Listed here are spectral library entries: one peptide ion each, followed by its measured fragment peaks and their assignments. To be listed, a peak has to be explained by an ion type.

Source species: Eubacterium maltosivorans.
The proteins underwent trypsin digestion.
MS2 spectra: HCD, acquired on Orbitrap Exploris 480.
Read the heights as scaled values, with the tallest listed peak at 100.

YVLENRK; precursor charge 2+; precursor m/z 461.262
> 136.076|55 "Y immonium"
> 235.144|75 "a2"
> 263.139|13 "b2"
> 330.197|17 "y5++"
> 546.296|27 "y4"
> 659.380|100 "y5"
> 758.456|23 "y6"
Reliability: very high

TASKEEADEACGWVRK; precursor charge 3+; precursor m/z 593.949
> 102.055|26 "E immonium"
> 129.102|43 "y1-H2O"
> 145.097|85 "a2"
> 159.092|21 "W immonium"
> 173.092|60 "b2"
> 216.134|19 "int(SK)"
> 323.197|23 "y5++"
> 374.700|34 "y6++"
> 402.281|22 "y3"
> 410.213|23 "y7++"
> 465.730|16 "y8-H2O++"
> 472.208|19 "b9-H2O++"
> 474.740|23 "y8++"
> 481.207|21 "b9++"
> 536.591|31 "y14+++"
> 560.266|18 "y15+++"
> 645.378|76 "y5"
> 696.813|38 "y12++"
> 748.391|100 "y6"
> 760.873|18 "y13++"
> 804.379|52 "y14++"
> 819.424|32 "y7"
> 832.376|23 "b8"
> 948.483|17 "y8"
Reliability: very high

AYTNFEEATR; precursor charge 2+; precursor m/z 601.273
> 136.075|88 "Y immonium"
> 207.113|80 "a2"
> 235.106|24 "b2"
> 347.205|18 "y3"
> 476.248|32 "y4"
> 605.289|63 "y5"
> 752.355|57 "y6"
> 866.398|75 "y7"
> 967.447|100 "y8"
Reliability: high